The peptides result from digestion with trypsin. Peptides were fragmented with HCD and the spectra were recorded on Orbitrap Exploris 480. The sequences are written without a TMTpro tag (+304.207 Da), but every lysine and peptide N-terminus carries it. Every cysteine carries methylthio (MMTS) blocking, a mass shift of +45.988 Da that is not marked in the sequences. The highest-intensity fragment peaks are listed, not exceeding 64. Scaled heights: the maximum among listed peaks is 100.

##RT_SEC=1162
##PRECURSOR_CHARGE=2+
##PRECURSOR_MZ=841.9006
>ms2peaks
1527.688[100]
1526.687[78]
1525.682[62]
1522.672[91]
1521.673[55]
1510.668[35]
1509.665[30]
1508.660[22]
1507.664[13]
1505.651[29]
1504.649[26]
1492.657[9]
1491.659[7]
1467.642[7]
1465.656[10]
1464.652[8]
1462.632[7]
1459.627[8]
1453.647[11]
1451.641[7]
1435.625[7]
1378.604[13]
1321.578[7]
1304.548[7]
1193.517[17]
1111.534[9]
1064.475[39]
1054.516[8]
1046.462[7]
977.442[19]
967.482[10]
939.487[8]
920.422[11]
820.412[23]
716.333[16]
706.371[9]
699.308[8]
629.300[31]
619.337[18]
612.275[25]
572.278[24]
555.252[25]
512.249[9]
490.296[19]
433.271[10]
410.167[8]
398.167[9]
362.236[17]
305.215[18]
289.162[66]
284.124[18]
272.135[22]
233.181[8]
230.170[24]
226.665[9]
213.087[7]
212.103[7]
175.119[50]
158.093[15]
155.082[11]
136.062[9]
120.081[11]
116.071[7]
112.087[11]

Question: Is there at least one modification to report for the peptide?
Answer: The answer is no.

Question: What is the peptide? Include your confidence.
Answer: GQESGGFSGPGENR
Confidence: secure

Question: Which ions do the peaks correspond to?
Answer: immonium R-NH3 112.087, immonium F 120.081, y1-NH3+ 158.093, y1+ 175.119, internal-GPG 212.103, y2-NH3+ 272.135, internal-PGE 284.124, y2+ 289.162, cleaved tag 305.215, b1+ 362.236, internal-PGEN 398.167, b2+ 490.296, y5-NH3+ 555.252, y5+ 572.278, y6-NH3+ 612.275, b3+ 619.337, y6+ 629.300, y7-NH3+ 699.308, b4+ 706.371, y7+ 716.333, b6+ 820.412, y9+ 920.422, a7+ 939.487, b7+ 967.482, y10+ 977.442, y11-H2O+ 1046.462, b8+ 1054.516, y11+ 1064.475, b9+ 1111.534, y12+ 1193.517, y13-NH3+ 1304.548, y13+ 1321.578, b13-NH3+ 1491.659, b13-NH3+ isotope 1492.657

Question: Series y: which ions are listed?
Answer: y1, y2, y5, y6, y7, y9, y10, y11, y12 and y13.

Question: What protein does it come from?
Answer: RNA-binding protein EWS (EWSR1, Q01844), residues 279 to 292.